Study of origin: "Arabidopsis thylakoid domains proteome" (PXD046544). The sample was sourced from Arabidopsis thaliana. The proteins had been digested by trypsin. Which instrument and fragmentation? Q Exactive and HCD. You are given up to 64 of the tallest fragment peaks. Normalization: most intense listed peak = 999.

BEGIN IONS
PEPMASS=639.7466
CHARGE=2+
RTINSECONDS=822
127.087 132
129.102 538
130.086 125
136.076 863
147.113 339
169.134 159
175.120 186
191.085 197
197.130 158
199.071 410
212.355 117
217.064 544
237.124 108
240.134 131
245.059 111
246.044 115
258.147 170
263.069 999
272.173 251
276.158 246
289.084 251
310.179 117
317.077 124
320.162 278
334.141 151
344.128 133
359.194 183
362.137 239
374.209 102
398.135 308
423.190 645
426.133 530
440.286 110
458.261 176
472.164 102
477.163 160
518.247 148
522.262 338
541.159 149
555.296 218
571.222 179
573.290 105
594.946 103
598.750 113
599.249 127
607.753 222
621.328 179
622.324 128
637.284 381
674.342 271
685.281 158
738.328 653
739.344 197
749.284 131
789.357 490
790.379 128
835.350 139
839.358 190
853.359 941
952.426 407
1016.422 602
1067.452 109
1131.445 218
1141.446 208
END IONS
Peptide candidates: {"M[+15.9949]DYDTDVM[+15.9949]EK": 0.99}
Intensity explained: 63% | Measured neutral mass: 1277.479 Da | Residues the ladder does not order: none
Interpreted peaks: 263.069 = b2, 853.359 = y7, 136.076 = immonium Y, 738.328 = y6, 423.190 = y3, 1016.422 = y8, 129.102 = y1-H2O, 426.133 = b3, 789.357 = y7-CH4SO, 199.071 = b2-CH4SO, 952.426 = y8-CH4SO, 637.284 = y5, 147.113 = y1, 522.262 = y4, 398.135 = a3, 276.158 = y2, 362.137 = b3-CH4SO, 1131.445 = y9, 359.194 = y3-CH4SO, 458.261 = y4-CH4SO, 258.147 = y2-H2O, 477.163 = b4-CH4SO, 541.159 = b4, 835.350 = y7-H2O, 130.086 = y1-NH3, 245.059 = b2-H2O, 1067.452 = y9-CH4SO, 573.290 = y5-CH4SO